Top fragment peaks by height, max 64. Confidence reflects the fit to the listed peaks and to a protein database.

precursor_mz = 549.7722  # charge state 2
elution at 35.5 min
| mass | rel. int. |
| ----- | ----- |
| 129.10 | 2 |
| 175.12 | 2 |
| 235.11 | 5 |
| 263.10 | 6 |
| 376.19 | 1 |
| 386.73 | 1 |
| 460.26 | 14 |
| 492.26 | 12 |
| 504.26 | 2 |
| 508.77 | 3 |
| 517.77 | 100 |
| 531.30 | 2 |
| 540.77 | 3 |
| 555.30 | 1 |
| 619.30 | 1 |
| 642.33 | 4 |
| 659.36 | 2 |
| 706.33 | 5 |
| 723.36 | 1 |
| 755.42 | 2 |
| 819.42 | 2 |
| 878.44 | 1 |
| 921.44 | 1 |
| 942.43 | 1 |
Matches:
- DFISGTRM(+15.99)R (confidence 99%)
Formula: C45H75N15O15S
Precursor mass error: +1.0 ppm
Intensity explained: 88%
Bonds covered: 4 of 8
Source protein: Bifunctional 3'-phosphoadenosine 5'-phosphosulfate synthase 2 (PAPSS2, O95340)
Location: 574-582
Species: Homo sapiens
Measured neutral mass: 1097.530 Da
Order taken from the database: S4-M8
Peak labels: precursor-64^2+ 517.77; y8-64^2+ 460.26; y8^2+ 492.26; b2 263.10; y6-17 706.33; a2 235.11; precursor-18^2+ 540.77; y6-64 659.36; y1 175.12; y7-17 819.42; y5-17 619.30; b3 376.19; y6 723.36

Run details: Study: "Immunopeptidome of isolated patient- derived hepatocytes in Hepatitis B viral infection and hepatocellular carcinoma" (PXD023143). The specimen is from Homo sapiens. The sample: extract: HLA-I bound peptides (immunoprecipitation). A protease was not used on the sample before the peptides were measured. Mass spectrometer Orbitrap Fusion Lumos, fragmentation HCD.